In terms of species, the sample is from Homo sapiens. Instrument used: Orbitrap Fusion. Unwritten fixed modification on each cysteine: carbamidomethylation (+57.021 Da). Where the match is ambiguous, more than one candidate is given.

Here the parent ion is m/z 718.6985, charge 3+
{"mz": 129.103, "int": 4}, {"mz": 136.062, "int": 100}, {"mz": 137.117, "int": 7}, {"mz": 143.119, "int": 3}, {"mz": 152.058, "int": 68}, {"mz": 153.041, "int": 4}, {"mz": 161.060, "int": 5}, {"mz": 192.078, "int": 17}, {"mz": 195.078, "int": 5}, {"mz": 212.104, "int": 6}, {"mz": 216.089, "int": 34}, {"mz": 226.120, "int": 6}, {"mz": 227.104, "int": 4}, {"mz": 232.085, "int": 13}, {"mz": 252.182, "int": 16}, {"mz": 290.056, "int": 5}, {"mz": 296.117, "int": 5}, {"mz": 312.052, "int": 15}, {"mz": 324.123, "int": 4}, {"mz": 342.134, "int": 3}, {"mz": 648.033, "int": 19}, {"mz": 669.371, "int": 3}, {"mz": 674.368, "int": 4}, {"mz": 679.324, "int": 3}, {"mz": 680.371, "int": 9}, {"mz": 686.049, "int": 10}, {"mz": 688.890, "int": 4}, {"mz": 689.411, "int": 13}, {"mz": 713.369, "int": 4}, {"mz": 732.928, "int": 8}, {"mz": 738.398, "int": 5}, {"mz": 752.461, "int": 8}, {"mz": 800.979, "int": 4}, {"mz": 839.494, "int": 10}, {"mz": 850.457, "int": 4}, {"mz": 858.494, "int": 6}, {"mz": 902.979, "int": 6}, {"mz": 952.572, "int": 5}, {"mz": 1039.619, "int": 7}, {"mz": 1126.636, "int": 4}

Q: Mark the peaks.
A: 252.182 y2, 850.457 y7, 738.398 y13++, 212.104 b2, 679.324 b6, 137.117 y1-H2O, 752.461 y7-H3PO4, 839.494 y8-H3PO4, 952.572 y9-H3PO4, 1039.619 y10-H3PO4, 689.411 y13-H3PO4++, 732.928 y14-H3PO4++, 800.979 y15-H3PO4++, 858.494 y16-H3PO4++, 195.078 b2-NH3, 324.123 b3-NH3, 902.979 b17-H3PO4++, 686.049 prec-H3PO4+++, 342.134 int(PED)

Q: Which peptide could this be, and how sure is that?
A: NPEDK(+8)SPQLSLSPR(+10)PAS(ph)PK(+8) (probable)

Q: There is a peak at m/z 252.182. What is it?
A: m/z 252.182 is assigned as y2, that is, the last 2 residues (PK), charge 1+.

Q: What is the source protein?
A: Protein Wiz (WIZ, O95785), residues 1001 to 1019.

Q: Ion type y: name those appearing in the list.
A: y2, y7 and y13.